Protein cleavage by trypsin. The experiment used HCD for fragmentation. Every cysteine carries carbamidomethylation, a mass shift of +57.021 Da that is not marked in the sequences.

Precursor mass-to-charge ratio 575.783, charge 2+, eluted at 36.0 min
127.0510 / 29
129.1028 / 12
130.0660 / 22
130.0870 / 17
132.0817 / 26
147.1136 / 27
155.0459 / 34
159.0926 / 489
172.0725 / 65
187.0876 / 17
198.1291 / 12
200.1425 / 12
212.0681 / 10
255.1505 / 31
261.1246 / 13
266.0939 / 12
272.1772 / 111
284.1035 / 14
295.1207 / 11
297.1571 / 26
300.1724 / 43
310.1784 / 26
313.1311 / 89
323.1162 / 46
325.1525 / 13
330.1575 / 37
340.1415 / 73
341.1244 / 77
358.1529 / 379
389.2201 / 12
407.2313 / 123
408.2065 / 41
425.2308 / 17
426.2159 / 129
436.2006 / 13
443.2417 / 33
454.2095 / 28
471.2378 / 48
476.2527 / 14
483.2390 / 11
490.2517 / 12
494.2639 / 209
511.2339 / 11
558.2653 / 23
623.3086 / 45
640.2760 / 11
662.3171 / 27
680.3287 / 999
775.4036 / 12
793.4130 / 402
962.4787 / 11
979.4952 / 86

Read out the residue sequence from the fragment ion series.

The uncharged mass of the precursor at m/z 575.783 (2+) is 1149.551 Da.

From the C-terminus, the y series, with water plus one proton (19.018) as its origin:
y1 147.1136: +128.0958 = K
y2 310.1784: +163.0648 = Y
y3 407.2313: +97.0529 = P
y4 494.2639: +87.0326 = S
y5 623.3086: +129.0447 = E
y6 680.3287: +57.0201 = G
y7 793.4130: +113.0843 = L/I
y8 979.4952: +186.0822 = W
Intact peptide (MH+) less the final y ion: 171.06 = possibly G + N (order not shown)

b series (read from the N-terminus; start 1.007, a proton):
b2 172.0725: +171.0652 = possibly G + N (order not shown)
b3 358.1529: +186.0804 = W
b4 471.2378: +113.0849 = L/I

Sequence with mass gaps: [171.0652 Da]WLGESPYK. Any L could be I.

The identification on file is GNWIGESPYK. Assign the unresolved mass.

The gap of 171.0652 is GN, calculated 171.064.
Peptide mass: 1149.545 Da (calculated).

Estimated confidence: 0.99
Matched peaks:
y6: 680.3287
immonium W: 159.0926
y7: 793.4130
b3: 358.1529
y4: 494.2639
y3: 407.2313
WI-28 internal: 272.1772
y8: 979.4952
b3-17: 341.1244
b3-18: 340.1415
b2: 172.0725
b4: 471.2378
y5: 623.3086
WI internal: 300.1724
a3: 330.1575
b2-17: 155.0459
a4: 443.2417
b4-17: 454.2095
y1: 147.1136
y6-18: 662.3171
y2: 310.1784
y1-17: 130.0870
y4-18: 476.2527
PY internal: 261.1246
y3-18: 389.2201
y7-18: 775.4036
y8(2+): 490.2517
y1-18: 129.1028
b5-17: 511.2339
b6-17: 640.2760